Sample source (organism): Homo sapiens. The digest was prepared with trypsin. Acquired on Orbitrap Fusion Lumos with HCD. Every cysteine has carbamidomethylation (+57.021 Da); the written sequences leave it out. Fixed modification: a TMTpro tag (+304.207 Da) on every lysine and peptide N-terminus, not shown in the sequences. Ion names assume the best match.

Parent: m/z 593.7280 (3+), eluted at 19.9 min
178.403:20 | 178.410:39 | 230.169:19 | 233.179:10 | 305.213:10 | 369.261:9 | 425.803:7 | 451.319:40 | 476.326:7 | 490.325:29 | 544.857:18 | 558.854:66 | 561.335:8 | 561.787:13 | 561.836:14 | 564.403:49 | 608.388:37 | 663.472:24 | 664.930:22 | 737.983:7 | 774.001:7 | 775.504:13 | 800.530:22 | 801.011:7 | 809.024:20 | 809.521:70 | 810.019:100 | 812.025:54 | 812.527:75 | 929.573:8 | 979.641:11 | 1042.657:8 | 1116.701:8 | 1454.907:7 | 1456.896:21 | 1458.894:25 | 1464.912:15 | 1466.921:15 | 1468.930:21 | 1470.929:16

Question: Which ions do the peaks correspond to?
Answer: 558.854 [b4++], 564.403 [y2], 451.319 [y1], 608.388 [b5++], 490.325 [b3++], 663.472 [y3], 664.930 [b6++], 800.530 [y4], 979.641 [b3], 305.213 [whole tag], 369.261 [b1++], 929.573 [y5], 1116.701 [b4], 1042.657 [y6], 425.803 [b2++]

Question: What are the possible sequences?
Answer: KLEHVIK, confident

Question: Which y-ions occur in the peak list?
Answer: y1, y2, y3, y4, y5 and y6.

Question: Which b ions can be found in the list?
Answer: b1, b2, b3, b4, b5 and b6.